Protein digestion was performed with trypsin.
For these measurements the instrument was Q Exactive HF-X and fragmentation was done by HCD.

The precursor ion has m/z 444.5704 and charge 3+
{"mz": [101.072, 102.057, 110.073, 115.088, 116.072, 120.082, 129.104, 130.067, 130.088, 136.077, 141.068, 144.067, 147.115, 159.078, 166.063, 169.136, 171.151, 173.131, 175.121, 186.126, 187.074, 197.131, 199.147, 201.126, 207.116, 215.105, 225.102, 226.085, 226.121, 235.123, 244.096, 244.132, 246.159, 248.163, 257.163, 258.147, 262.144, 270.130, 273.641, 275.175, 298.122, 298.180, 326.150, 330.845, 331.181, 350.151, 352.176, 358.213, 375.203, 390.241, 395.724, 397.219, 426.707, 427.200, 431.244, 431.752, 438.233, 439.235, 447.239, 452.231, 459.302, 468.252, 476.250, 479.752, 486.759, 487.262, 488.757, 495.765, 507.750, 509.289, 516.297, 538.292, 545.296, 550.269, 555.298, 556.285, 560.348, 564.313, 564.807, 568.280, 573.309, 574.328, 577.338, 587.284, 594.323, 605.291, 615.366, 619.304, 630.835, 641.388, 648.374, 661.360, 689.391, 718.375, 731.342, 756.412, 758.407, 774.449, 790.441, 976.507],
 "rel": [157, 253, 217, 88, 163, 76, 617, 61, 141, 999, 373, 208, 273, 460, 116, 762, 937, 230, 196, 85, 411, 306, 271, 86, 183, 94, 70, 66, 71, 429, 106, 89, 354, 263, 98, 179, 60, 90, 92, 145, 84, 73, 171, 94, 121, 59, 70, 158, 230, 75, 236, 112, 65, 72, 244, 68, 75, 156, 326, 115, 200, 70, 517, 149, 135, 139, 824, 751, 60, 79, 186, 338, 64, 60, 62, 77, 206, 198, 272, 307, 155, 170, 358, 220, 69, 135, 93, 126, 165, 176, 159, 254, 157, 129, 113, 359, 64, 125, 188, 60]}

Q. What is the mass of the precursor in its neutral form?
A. 1330.689 Da. Working: subtract the proton mass 1.00728 from the m/z, then multiply by 3.

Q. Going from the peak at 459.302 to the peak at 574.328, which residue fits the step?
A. Subtraction gives 115.026, which matches the residue mass of asparagine (N) with deamidation (115.027).

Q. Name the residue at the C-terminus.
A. Lysine, symbol K.

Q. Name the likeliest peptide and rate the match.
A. ADQDKLSN(deam)AIQK - high, 99%

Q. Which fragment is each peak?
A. [(129.104, "y1-H2O"), (159.078, "a2"), (187.074, "b2"), (147.115, "y1"), (564.807, "y10-NH3++"), (661.360, "y6"), (459.302, "y4"), (564.313, "y10-H2O++"), (258.147, "y2-NH3"), (574.328, "y5"), (630.835, "y11++"), (101.072, "immonium Q"), (275.175, "y2"), (130.088, "y1-NH3"), (774.449, "y7"), (331.181, "y6++"), (257.163, "y2-H2O"), (509.289, "y9++")]

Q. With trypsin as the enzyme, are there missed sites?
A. 1 in total, after K5.

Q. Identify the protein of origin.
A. Elongation factor G (fusA, A0AB35FZQ1, Leuconostoc gelidum), residues 427 to 438 (shared; other genes: 1).